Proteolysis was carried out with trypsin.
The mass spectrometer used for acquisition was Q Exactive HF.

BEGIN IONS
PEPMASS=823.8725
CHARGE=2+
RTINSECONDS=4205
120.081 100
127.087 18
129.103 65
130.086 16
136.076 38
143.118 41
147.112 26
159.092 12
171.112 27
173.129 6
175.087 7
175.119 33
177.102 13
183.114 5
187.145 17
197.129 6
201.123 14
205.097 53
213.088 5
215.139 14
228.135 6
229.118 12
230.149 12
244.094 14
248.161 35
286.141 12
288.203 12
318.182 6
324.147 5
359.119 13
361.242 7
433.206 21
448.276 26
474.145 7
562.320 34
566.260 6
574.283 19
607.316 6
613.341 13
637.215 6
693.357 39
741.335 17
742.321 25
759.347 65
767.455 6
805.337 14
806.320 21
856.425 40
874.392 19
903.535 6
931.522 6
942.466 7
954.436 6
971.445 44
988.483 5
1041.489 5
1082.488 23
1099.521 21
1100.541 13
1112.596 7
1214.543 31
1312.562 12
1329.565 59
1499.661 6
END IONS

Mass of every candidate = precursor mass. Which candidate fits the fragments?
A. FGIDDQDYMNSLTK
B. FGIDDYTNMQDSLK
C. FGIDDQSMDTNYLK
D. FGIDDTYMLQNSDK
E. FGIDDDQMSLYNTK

Answer: A

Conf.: 99%
Peak labels: 120.081 (immonium F), 129.103 (y1-H2O), 130.086 (y1-NH3), 136.076 (immonium Y), 143.118 (int(GI-CO)), 147.112 (y1), 171.112 (int(GI)), 173.129 (int(SL-CO)), 177.102 (a2), 183.114 (int(SL-H2O)), 187.145 (int(LT-CO)), 197.129 (int(LT-H2O)), 201.123 (int(SL)), 205.097 (b2), 215.139 (int(LT)), 229.118 (int(ID)), 230.149 (y2-H2O), 244.094 (int(DQ)), 248.161 (y2), 286.141 (int(GID)), 318.182 (b3), 359.119 (int(DDQ)), 361.242 (y3), 433.206 (b4), 448.276 (y4), 474.145 (int(DDQD)), 562.320 (y5), 693.357 (y6), 741.335 (y13-H2O(2+)), 856.425 (y7), 954.436 (y8-NH3), 971.445 (y8), 1082.488 (y9-NH3), 1099.521 (y9), 1214.543 (y10), 1329.565 (y11), 1499.661 (y13)